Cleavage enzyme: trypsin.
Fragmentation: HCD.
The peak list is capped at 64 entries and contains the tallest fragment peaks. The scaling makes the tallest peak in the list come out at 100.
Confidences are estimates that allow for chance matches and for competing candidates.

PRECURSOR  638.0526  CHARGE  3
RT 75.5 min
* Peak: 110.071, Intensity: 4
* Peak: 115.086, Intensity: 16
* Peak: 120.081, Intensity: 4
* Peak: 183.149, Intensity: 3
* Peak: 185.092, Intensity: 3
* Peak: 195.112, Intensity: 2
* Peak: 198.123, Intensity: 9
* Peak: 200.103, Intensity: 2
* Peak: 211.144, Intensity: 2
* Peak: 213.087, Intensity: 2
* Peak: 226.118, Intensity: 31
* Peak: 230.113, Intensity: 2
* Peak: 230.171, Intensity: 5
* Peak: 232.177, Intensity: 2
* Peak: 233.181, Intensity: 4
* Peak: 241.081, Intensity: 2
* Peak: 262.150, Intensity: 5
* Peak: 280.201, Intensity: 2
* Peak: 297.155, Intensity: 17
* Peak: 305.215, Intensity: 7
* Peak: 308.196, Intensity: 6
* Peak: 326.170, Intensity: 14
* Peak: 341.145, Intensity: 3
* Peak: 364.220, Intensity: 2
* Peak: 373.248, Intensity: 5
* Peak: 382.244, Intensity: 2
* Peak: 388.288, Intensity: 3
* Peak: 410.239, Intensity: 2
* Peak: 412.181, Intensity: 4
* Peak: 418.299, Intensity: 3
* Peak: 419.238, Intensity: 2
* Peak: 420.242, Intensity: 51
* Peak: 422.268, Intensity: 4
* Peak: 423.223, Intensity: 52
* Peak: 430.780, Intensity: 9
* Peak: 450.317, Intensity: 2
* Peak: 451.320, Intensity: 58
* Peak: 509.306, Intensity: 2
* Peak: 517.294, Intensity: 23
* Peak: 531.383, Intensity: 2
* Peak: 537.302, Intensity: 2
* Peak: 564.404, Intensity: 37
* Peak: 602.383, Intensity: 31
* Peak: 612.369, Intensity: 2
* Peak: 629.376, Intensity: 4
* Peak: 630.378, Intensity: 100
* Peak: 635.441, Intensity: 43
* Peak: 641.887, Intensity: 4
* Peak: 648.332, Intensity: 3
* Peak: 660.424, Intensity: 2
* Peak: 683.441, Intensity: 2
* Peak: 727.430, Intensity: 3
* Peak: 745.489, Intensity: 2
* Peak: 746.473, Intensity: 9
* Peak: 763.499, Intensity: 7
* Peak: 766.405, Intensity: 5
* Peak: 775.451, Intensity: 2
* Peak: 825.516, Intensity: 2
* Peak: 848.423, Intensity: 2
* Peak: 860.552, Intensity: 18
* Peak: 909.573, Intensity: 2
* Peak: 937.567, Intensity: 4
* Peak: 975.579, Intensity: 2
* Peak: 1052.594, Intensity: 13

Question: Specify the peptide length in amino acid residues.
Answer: The peptide has 12 residues.

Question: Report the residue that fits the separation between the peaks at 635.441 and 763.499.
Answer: They sit 128.058 apart, and that matches glutamine (Q) (residue mass 128.059).

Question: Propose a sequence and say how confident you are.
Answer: [TMTpro]-DPLPPLDPQAIK[TMTpro]
Match confidence: 99%

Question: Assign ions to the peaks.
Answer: 630.378 b3, 451.320 y1, 423.223 internal PPLD, 420.242 b1, 635.441 y3, 564.404 y2, 602.383 a3, 226.118 internal PQ, 517.294 b2, 860.552 y5, 297.155 internal PQA, 326.170 internal PLD, 1052.594 b7, 198.123 internal PQ-CO, 430.780 y5++, 746.473 y4-NH3, 305.215 tag ion, 763.499 y4, 308.196 internal PLP, 422.268 y5-NH3++, 641.887 y9++, 937.567 b6, 412.181 internal DPQA, 341.145 internal DPQ, 648.332 internal PPLDPQ, 183.149 internal PL-CO, 727.430 b4, 185.092 internal DP-CO, 975.579 y6, 410.239 internal PQAI, 195.112 internal PP, 211.144 internal PL, 200.103 internal QA, 612.369 b3-H2O, 213.087 internal DP, 909.573 a6, 745.489 y4-H2O